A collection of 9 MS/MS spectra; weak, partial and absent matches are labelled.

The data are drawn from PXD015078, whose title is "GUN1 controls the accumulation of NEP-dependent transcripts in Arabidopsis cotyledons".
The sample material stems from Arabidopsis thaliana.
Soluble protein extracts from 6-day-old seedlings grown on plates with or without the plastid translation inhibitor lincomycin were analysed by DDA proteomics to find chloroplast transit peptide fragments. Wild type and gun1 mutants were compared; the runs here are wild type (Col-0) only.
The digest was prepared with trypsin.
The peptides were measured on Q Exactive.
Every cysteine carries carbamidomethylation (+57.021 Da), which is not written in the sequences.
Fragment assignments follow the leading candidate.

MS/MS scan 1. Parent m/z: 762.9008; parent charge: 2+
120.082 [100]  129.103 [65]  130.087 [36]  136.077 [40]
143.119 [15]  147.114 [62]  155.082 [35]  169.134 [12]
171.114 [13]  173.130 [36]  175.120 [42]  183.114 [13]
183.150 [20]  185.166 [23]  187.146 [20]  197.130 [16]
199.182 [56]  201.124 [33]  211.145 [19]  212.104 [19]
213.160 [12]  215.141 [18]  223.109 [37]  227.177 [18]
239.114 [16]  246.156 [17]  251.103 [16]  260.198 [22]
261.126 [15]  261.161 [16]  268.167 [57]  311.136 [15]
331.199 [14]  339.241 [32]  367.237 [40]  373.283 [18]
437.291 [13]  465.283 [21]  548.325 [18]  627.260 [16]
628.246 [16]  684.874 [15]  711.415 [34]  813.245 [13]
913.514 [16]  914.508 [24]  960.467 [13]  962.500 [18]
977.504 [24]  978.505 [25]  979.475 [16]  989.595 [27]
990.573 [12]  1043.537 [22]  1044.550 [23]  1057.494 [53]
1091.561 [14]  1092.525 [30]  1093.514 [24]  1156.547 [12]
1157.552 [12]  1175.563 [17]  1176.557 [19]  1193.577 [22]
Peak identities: nothing assigned
Possible peptides: no reliable match

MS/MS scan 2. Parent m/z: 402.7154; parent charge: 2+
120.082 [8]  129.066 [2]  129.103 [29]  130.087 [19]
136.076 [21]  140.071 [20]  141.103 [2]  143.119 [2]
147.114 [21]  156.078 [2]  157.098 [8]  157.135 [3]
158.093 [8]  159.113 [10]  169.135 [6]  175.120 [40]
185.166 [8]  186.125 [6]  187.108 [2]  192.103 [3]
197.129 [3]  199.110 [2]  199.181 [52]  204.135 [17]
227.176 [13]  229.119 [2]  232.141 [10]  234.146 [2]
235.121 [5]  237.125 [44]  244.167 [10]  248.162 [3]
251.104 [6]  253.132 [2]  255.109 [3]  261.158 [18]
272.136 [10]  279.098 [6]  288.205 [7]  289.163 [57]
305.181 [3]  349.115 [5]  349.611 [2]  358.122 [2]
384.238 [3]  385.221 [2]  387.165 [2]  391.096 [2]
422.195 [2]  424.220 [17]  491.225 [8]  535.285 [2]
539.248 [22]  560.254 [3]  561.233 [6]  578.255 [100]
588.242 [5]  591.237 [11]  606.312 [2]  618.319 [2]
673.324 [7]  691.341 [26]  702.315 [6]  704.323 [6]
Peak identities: y1-NH3 = 158.09, y1 = 175.12, a2 = 199.18, b2 = 227.18, y2-NH3 = 272.14, y2 = 289.16, y3-NH3 = 387.17, y4 = 491.23, y5-NH3 = 561.23, y5 = 578.26, y6-H2O = 673.32, y6 = 691.34
Possible peptides:
- LLSSDNR	strong, 90%
Calculated mass: 803.4137 Da
Matched intensity: 44%
Stretches of unproven order: S4-D5

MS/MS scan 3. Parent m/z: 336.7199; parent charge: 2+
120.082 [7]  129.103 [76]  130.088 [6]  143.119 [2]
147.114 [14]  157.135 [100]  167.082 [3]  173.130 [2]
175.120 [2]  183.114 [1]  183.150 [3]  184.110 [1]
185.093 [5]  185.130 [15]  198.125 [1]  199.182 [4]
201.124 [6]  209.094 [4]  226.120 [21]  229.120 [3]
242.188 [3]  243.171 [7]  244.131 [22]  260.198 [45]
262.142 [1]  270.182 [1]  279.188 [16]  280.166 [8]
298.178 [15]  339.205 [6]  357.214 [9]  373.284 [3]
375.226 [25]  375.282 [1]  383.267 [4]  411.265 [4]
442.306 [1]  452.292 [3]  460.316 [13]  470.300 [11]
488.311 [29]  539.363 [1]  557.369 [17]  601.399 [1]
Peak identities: nothing assigned
Possible peptides: no peptide assigned

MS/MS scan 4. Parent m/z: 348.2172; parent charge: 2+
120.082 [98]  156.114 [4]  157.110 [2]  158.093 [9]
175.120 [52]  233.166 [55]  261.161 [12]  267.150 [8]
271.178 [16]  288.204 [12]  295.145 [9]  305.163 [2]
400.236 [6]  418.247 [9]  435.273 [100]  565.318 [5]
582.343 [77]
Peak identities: nothing assigned
Possible peptides: unidentified

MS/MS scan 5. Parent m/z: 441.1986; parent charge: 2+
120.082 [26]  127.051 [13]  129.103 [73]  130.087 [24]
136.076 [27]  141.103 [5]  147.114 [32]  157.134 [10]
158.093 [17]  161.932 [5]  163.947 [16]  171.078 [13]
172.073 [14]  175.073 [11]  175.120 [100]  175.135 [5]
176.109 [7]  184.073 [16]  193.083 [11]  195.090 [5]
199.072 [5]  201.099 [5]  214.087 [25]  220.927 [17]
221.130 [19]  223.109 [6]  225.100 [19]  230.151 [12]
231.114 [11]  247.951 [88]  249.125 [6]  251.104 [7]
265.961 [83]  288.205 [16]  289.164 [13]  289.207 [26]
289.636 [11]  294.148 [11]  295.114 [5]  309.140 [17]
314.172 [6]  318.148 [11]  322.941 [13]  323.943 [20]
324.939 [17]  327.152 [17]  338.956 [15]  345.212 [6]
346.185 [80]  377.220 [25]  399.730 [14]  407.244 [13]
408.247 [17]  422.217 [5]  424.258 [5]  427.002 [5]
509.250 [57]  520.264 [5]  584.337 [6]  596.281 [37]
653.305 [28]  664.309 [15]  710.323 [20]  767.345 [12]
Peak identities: imm(Y) = 136.08, y1-NH3 = 158.09, b3 = 172.07, y1 = 175.12, y3 = 289.16, y6-H2O(2+) = 289.64, y7-H2O(2+) = 318.15, y7(2+) = 327.15, y4 = 346.19, y5 = 509.25, y6 = 596.28, y7 = 653.31, y8 = 710.32, y9 = 767.35
Possible peptides:
- GGGGGSYGGGR	very strong, 99%
Calculated mass: 880.3787 Da
Matched intensity: 35%
Stretches of unproven order: none

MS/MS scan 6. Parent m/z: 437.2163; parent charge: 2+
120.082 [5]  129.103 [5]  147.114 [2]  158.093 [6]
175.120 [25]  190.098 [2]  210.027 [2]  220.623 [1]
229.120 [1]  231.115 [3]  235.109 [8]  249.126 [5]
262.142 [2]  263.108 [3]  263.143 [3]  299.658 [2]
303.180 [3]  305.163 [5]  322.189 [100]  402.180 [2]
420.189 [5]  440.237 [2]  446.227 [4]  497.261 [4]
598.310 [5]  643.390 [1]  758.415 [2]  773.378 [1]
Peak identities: nothing assigned
Possible peptides: not identified

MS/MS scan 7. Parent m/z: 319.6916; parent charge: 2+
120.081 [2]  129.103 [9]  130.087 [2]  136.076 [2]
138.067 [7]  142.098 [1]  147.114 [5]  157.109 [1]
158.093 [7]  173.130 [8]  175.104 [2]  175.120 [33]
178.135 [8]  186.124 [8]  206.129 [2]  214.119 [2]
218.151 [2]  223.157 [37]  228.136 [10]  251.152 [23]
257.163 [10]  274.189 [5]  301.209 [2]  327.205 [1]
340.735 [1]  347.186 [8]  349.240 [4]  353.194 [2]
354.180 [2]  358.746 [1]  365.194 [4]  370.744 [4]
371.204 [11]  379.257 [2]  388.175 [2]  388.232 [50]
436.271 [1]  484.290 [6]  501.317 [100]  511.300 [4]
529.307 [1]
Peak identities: nothing assigned
Possible peptides: not identified

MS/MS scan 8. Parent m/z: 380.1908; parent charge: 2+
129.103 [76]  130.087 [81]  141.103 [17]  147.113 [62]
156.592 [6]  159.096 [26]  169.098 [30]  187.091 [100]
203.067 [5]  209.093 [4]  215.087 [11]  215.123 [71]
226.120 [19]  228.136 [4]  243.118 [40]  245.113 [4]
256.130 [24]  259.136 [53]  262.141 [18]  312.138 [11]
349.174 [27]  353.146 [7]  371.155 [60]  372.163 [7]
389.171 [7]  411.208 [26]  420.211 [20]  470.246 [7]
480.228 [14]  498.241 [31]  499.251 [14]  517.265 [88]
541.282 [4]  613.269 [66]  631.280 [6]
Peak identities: nothing assigned
Possible peptides: not identified

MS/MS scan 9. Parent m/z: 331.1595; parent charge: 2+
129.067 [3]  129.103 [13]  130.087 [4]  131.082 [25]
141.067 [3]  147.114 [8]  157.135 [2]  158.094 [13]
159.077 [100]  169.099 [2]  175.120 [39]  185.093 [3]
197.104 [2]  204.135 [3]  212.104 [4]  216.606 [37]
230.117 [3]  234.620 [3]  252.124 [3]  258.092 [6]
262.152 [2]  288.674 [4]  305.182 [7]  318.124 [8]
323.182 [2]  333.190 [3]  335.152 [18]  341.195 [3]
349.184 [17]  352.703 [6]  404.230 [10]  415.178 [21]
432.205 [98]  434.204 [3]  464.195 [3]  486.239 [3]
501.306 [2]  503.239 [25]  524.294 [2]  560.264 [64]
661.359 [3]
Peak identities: nothing assigned
Possible peptides: unknown